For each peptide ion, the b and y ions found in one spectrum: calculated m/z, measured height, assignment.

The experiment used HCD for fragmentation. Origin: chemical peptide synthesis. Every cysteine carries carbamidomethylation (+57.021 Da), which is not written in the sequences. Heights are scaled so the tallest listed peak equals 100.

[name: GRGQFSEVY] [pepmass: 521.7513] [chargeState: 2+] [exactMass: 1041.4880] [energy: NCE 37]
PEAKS
182.081 (43) [y1]
214.130 (3) [b2]
271.151 (2) [b3]
281.150 (7) [y2]
317.159 (2) [b6(2+)]
399.210 (5) [b4]
546.278 (8) [b5]
633.310 (12) [b6]
762.353 (100) [b7]
861.421 (8) [b8]

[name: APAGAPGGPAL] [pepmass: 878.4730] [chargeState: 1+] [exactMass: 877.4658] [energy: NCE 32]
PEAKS
169.097 (5) [b2]
297.156 (13) [b4]
300.192 (13) [y3]
357.213 (9) [y4]
368.193 (11) [b5]
414.235 (2) [y5]
511.287 (100) [y6]
522.267 (3) [b7]
579.289 (8) [b8]
582.325 (5) [y7]
639.346 (1) [y8]
676.341 (2) [b9]
747.378 (3) [b10]
807.436 (3) [y10]

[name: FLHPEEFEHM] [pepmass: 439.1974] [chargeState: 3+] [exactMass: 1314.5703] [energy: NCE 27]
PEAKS
150.058 (13) [y1]
261.160 (3) [b2]
282.118 (3) [y4(2+)]
287.117 (27) [y2]
312.661 (6) [b5(2+)]
377.182 (4) [b6(2+)]
398.219 (35) [b3]
416.160 (9) [y3]
459.687 (37) [y7(2+)]
528.216 (33) [y8(2+)]
563.228 (16) [y4]
583.767 (2) [b9(2+)]
584.758 (36) [y9(2+)]
624.314 (9) [b5]
692.271 (17) [y5]
753.357 (9) [b6]
821.313 (11) [y6]
918.366 (100) [y7]
1029.468 (4) [b8]

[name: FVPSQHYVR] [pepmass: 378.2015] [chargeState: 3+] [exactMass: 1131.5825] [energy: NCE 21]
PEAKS
175.119 (2) [y1]
247.144 (8) [b2]
395.204 (7) [y6(2+)]
437.251 (3) [y3]
443.730 (100) [y7(2+)]
493.264 (2) [y8(2+)]
574.310 (5) [y4]
702.368 (3) [y5]
789.400 (4) [y6]

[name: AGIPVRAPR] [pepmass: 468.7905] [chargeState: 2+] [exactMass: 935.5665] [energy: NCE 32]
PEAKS
129.066 (3) [b2]
175.119 (39) [y1]
242.150 (8) [b3]
250.159 (2) [y4(2+)]
272.172 (7) [y2]
339.203 (3) [b4]
343.209 (19) [y3]
348.219 (100) [y6(2+)]
404.761 (10) [y7(2+)]
433.272 (14) [y8(2+)]
499.310 (3) [y4]
594.372 (10) [b6]
598.378 (8) [y5]
665.409 (7) [b7]
695.431 (51) [y6]
762.462 (8) [b8]

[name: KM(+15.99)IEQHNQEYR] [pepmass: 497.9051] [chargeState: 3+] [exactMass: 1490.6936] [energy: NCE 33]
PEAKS
175.119 (45) [y1]
195.114 (10) [b3(2+)]
338.182 (67) [y2]
392.195 (14) [b6(2+)]
423.696 (33) [y6(2+)]
449.216 (22) [b7(2+)]
467.225 (16) [y3]
487.726 (14) [y7(2+)]
552.247 (22) [y8(2+)]
595.283 (71) [y4]
608.789 (76) [y9(2+)]
646.323 (22) [b5]
682.307 (53) [y10(2+)]
709.326 (100) [y5]
846.385 (21) [y6]
897.425 (14) [b7]
974.444 (14) [y7]
1103.486 (17) [y8]

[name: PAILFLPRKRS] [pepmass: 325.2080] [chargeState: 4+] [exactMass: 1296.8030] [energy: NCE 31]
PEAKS
169.097 (57) [b2]
273.677 (2) [y4(2+)]
282.181 (50) [b3]
322.204 (100) [y5(2+)]
378.746 (37) [y6(2+)]
390.246 (6) [y3]
395.265 (15) [b4]
452.280 (29) [y7(2+)]
508.822 (3) [y8(2+)]
542.334 (3) [b5]

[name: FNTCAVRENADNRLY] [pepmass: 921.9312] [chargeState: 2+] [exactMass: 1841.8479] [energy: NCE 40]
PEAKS
182.081 (6) [y1]
262.119 (44) [b2]
295.165 (5) [y2]
363.166 (16) [b3]
451.266 (6) [y3]
523.197 (2) [b4]
565.309 (100) [y4]
594.234 (4) [b5]
625.318 (2) [y10(2+)]
660.836 (3) [y11(2+)]
680.336 (5) [y5]
693.302 (2) [b6]
740.852 (2) [y12(2+)]
751.373 (4) [y6]
774.852 (11) [b13(2+)]
831.394 (5) [b14(2+)]
848.397 (6) [y14(2+)]
849.404 (7) [b7]
865.416 (12) [y7]
978.446 (3) [b8]
994.459 (11) [y8]
1092.489 (5) [b9]
1163.526 (4) [b10]
1278.553 (42) [b11]
1392.596 (4) [b12]

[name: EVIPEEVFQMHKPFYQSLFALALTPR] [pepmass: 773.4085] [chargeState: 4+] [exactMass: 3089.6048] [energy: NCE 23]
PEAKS
175.119 (2) [y1]
229.118 (49) [b2]
272.172 (9) [y2]
335.716 (6) [y6(2+)]
342.202 (18) [b3]
371.235 (2) [y7(2+)]
373.219 (23) [y3]
444.769 (3) [y8(2+)]
486.303 (38) [y4]
557.341 (52) [y5]
670.321 (5) [b11(2+)]
670.425 (28) [y6]
741.462 (23) [y7]
807.736 (3) [b20(3+)]
812.448 (3) [y14(2+)]
845.431 (5) [b21(3+)]
884.793 (2) [y22(3+)]
888.530 (25) [y8]
917.144 (100) [y23(3+)]
954.839 (17) [y24(3+)]
1088.646 (3) [y10]
1102.048 (2) [b18(2+)]
1202.576 (9) [b10]
1211.101 (5) [b20(2+)]
1303.162 (2) [b22(2+)]

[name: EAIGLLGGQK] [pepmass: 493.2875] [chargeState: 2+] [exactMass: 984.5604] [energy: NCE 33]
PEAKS
147.113 (5) [y1]
201.087 (24) [b2]
275.171 (3) [y2]
314.171 (1) [b3]
332.193 (9) [y3]
371.193 (3) [b4]
389.214 (41) [y4]
393.248 (2) [y8(2+)]
484.277 (2) [b5]
502.298 (49) [y5]
615.382 (17) [y6]
672.404 (100) [y7]
785.488 (25) [y8]
856.525 (3) [y9]

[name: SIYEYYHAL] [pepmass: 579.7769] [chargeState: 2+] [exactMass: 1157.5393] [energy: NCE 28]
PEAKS
132.102 (1) [y1]
201.123 (40) [b2]
203.139 (2) [y2]
340.198 (34) [y3]
364.187 (7) [b3]
479.719 (14) [y7(2+)]
493.229 (3) [b4]
503.261 (15) [y4]
666.325 (42) [y5]
795.367 (33) [y6]
958.430 (100) [y7]

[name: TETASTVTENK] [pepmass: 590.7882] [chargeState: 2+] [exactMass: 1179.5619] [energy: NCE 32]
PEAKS
147.113 (4) [y1]
231.098 (92) [b2]
261.156 (19) [y2]
332.145 (17) [b3]
390.198 (8) [y3]
403.182 (3) [b4]
490.214 (1) [b5]
491.246 (34) [y4]
590.314 (18) [y5]
690.330 (1) [b7]
691.362 (21) [y6]
778.394 (59) [y7]
849.431 (35) [y8]
950.479 (100) [y9]
1079.521 (3) [y10]

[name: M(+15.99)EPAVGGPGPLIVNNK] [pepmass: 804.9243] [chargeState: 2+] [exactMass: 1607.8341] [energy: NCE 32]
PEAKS
147.113 (6) [y1]
261.156 (18) [y2]
277.085 (55) [b2]
374.138 (19) [b3]
375.199 (40) [y3]
445.175 (42) [b4]
474.267 (57) [y4]
476.285 (9) [y9(2+)]
504.795 (4) [y10(2+)]
533.306 (4) [y11(2+)]
544.244 (23) [b5]
582.840 (6) [y12(2+)]
587.351 (18) [y5]
601.265 (6) [b6]
666.885 (71) [y14(2+)]
700.435 (2) [y6]
797.488 (16) [y7]
812.361 (2) [b9]
854.509 (8) [y8]
951.562 (48) [y9]
1008.584 (28) [y10]
1022.498 (3) [b11]
1065.605 (100) [y11]
1135.582 (2) [b12]
1164.674 (24) [y12]
1235.711 (9) [y13]
1332.763 (28) [y14]